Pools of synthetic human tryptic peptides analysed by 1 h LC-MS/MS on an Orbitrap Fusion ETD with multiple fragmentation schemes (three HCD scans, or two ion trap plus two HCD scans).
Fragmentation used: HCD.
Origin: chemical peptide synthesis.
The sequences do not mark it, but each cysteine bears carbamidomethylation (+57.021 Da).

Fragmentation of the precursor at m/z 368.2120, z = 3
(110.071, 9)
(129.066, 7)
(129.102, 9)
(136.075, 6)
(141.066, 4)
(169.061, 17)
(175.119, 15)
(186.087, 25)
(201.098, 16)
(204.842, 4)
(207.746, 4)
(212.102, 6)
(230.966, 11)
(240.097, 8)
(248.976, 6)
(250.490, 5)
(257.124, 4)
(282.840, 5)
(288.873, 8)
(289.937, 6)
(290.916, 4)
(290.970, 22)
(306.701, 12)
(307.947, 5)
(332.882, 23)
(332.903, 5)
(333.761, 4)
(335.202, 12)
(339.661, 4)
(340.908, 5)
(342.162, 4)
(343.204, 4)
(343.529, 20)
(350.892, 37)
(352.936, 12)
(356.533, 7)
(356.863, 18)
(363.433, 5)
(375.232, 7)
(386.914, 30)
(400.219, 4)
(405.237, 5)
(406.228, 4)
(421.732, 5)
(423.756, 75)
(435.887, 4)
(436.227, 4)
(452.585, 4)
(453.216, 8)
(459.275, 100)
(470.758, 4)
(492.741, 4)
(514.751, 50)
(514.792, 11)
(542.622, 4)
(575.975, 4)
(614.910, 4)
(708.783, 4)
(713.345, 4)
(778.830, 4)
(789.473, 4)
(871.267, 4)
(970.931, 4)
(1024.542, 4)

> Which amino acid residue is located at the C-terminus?
That is arginine (R).

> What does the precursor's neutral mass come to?
1101.614 Da, where the mass equals 3 times (m/z − 1.00728).

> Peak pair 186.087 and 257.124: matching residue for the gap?
The peaks are 71.037 apart, matching alanine (A) with residue mass 71.037.

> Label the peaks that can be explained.
ion	m/z
imm(H)	110.071
b2-NH3	169.061
y1	175.119
b2	186.087
b3-NH3	240.097
b3	257.124
y7+++	282.840
y5++	306.701
y6++	375.232
y7++	423.756
y8++	459.275
y9-NH3++	514.792

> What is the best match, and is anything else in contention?
  GQAPHPRLAR - very strong